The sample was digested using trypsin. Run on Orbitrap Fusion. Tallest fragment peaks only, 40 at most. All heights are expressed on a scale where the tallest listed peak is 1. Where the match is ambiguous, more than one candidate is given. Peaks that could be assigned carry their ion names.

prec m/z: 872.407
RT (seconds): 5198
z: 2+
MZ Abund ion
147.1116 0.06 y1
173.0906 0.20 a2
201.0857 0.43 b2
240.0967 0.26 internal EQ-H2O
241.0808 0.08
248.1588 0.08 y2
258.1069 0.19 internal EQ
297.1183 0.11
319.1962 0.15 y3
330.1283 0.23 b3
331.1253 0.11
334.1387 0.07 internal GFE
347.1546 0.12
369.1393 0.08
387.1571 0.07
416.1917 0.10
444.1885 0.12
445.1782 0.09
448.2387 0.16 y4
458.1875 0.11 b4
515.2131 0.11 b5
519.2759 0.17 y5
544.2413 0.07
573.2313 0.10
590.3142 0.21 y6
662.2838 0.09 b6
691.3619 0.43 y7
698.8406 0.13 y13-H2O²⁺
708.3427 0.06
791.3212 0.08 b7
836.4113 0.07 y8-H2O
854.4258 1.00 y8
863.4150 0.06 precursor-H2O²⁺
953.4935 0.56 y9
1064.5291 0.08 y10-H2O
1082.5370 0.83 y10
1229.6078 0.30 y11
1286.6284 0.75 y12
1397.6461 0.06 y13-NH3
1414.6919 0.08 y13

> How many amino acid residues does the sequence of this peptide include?
16 residues.

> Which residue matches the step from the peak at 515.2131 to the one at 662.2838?
The gap equals 147.0707 and corresponds to phenylalanine (F), which has a residue mass of 147.0684.

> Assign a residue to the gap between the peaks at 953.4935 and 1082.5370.
A residue mass of 129.0426, that of glutamate (E), matches the observed gap of 129.0435.

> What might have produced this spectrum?
AEEQGFEVYTAAEATK - near certain